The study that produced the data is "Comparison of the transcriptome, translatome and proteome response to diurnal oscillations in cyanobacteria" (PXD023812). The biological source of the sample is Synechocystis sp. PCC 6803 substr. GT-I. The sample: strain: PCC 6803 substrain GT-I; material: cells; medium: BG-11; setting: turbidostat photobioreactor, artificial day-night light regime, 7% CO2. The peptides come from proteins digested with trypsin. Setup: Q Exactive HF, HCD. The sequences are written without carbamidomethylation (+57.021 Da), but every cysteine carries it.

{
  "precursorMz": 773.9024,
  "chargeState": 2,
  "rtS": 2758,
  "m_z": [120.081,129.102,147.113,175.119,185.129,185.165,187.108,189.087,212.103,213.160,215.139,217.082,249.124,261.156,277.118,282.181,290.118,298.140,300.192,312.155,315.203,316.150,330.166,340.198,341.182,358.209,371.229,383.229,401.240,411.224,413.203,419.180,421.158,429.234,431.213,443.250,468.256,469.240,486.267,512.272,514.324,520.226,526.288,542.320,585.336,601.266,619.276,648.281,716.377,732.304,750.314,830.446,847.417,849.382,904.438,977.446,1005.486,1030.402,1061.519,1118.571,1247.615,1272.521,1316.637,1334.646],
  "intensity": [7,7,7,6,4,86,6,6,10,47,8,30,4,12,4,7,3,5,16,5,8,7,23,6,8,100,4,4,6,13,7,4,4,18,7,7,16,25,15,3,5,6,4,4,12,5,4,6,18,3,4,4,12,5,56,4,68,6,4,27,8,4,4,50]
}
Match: LVSELTGMMVQPNK 99%
PTMs: none | Molecular formula: C66H115N17O21S2 | Monoisotopic mass: 1545.7895 Da | Precursor error: +0.5 ppm | Backbone bonds with an ion: 12 of 13 | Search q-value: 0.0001 | Measured neutral mass: 1545.790 Da | Order not shown by the fragments: L1-V2
Peak assignments: 358.209: y(3) | 185.165: a(2) | 1005.486: y(9) | 904.438: y(8) | 1334.646: y(12) | 213.160: b(2) | 217.082: internal-SE | 1118.571: y(10) | 469.240: y(4)-NH3 | 330.166: internal-SEL | 716.377: y(6) | 429.234: b(4) | 468.256: y(4)-H2O | 300.192: b(3) | 486.267: y(4) | 411.224: b(4)-H2O | 847.417: y(7) | 585.336: y(5) | 261.156: y(2) | 212.103: internal-PN | 215.139: internal-LT | 341.182: y(3)-NH3 | 1247.615: y(11) | 282.181: b(3)-H2O | 316.150: internal-VSE | 431.213: internal-SELT | 129.102: y(1)-H2O | 147.113: y(1) | 187.108: internal-VS | 189.087: internal-SE-CO | 401.240: a(4) | 340.198: y(3)-H2O | 298.140: internal-VSE-H2O | 514.324: a(5) | 312.155: internal-SEL-H2O | 1316.637: y(12)-H2O | 419.180: internal-GMMV | 542.320: b(5) | 421.158: internal-TGMM | 290.118: internal-TGM